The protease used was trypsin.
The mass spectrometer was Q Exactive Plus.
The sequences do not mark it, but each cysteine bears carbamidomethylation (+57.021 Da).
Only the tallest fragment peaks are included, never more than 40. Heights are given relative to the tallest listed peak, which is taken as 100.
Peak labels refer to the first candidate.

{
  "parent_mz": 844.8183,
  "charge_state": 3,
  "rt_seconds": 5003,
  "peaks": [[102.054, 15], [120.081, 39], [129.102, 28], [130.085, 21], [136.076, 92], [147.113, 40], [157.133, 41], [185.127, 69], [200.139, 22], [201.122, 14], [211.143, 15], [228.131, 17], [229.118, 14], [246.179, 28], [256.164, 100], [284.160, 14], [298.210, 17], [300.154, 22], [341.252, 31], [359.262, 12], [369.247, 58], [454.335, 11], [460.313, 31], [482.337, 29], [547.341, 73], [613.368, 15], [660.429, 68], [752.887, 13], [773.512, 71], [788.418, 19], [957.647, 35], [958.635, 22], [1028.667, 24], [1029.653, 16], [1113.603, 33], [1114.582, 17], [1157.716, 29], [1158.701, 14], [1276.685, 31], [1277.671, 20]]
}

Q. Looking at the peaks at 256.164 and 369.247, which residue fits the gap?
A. Spacing 113.083 -> leucine or isoleucine (L/I), residue mass 113.084.

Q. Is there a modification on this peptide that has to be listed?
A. No modifications to list.

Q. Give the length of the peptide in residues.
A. It has 23 residues.

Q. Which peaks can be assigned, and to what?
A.
147.113	y1
246.179	y2
359.262	y3
460.313	y4
547.341	y5
660.429	y6
773.512	y7
957.647	y9
1028.667	y10
1157.716	y11
185.127	b2
256.164	b3
369.247	b4
482.337	b5
613.368	b6
1113.603	b10
1276.685	b11
752.887	b13^2
788.418	b14^2
129.102	y1-H2O
130.085	y1-NH3
341.252	y3-H2O
157.133	a2
454.335	a5
201.122	int. LS
229.118	int. VE
298.210	int. ALL
300.154	int. VEA
102.054	Imm-E
136.076	Imm-Y

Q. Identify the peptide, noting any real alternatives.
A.
#1 LAALLMENKEYVEALALLSTLVK (0.99)

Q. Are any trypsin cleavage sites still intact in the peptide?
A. After K9; 1 in total.